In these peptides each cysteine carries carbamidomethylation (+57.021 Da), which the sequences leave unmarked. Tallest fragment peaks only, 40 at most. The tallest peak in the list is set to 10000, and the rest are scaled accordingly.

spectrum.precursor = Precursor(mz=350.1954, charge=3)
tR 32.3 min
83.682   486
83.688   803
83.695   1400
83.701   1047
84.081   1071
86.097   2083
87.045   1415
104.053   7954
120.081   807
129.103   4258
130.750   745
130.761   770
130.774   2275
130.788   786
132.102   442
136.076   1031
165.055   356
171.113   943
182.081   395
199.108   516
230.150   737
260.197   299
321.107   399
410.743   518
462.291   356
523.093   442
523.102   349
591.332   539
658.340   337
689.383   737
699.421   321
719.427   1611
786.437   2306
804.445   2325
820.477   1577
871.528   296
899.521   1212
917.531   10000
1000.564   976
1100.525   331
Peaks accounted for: y1 +L = 132.102, y2 +K = 260.197, y4 +TT = 462.291, y5 +E = 591.332, y6 +K = 719.427, y7 +T = 820.477, y7++ = 410.743, y8 +P = 917.531, y8-H2O = 899.521, int PT-CO = 171.113, int PT = 199.108, int TK = 230.150, int PTKETT = 658.340, imm K-NH3 = 84.081, imm L/I = 86.097, imm M = 104.053
Candidate: MPTKETTKL, probability 0.99
Modified residues: none | Theoretical neutral mass: 1047.5634 Da | Mass error: +0.9 ppm | Intensity explained: 55% | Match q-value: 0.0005 | Species: Homo sapiens | Neutral mass: 1047.564 Da | Residues whose order the peaks leave open: none

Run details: Sample source (organism): Homo sapiens. The study profiles MHC class I-presented peptides of human induced pluripotent stem cells to find pluripotency-associated peptides that could serve as shared tumor-specific antigens. Three iPSC lines were analysed either untreated or after interferon gamma treatment to raise MHC-I levels, each in two technical injections. Which protease was used? None; the peptides were measured undigested. The data come from Q Exactive HF.